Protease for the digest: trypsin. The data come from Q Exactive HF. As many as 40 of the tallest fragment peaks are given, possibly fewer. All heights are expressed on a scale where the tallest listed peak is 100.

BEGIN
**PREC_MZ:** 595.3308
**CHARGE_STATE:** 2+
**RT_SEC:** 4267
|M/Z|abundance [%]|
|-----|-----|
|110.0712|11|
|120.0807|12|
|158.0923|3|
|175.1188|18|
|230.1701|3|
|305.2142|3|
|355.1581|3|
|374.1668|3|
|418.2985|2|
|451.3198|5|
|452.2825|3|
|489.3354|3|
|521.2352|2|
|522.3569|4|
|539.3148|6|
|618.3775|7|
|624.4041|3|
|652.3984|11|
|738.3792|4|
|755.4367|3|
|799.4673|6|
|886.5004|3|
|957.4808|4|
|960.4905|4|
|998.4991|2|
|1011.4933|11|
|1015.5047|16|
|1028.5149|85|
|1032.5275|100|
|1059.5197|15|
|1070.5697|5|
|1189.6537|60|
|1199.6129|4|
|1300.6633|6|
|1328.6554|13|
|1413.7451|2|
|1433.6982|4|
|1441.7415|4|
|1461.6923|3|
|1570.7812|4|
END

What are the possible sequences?
(tmtpro)-FSLFSER
Probability: 99%

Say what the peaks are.
120.08: imm. F, 158.09: y1-NH3, 175.12: y1, 305.21: cleaved tag, 374.17: y3-NH3, 452.28: b1, 521.24: y4-NH3, 539.31: b2, 624.40: a3, 652.40: b3, 738.38: y6, 799.47: b4, 886.50: b5, 1189.65: prec

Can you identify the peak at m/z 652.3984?
The ion b3 accounts for m/z 652.3984: the first 3 residues (FSL), charge 1+.

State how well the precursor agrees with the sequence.
The calculated m/z comes out at 595.3305, for an error of +0.6 ppm.

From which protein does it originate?
Integrin subunit alpha 6 (Itga6, A0ABK0LL92), residues 954 to 960.